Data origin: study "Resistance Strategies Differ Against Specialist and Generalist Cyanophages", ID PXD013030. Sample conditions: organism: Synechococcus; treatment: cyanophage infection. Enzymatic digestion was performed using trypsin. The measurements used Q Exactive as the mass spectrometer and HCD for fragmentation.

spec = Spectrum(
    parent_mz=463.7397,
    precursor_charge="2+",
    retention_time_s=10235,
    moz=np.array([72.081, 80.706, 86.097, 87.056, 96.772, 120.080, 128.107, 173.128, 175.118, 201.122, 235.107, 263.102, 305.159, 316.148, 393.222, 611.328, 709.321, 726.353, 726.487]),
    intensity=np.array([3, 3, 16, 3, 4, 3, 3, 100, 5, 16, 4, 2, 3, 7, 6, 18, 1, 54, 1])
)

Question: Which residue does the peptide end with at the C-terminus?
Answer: Arginine [R].

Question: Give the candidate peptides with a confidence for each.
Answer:
- SIDFAAFR, 95%

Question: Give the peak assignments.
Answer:
175.12,y1
393.22,y3
611.33,y5
726.35,y6
201.12,b2
316.15,b3
305.16,y2-NH3
709.32,y6-NH3
173.13,a2
235.11,internal DF-CO
263.10,internal DF
86.10,L/I immonium
120.08,F immonium

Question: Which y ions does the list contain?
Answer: y1, y3, y5 and y6.

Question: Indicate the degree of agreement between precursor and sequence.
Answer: The m/z should be 463.7402 in theory, so the error is -1.0 ppm.

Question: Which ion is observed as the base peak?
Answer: m/z: 173.128 | Ion: a2 | Description: the first 2 residues (SI), charge 1+, minus CO

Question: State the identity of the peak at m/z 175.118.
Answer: Ion: y1. m/z: 175.118. Corresponds to the last residue (R), charge 1+.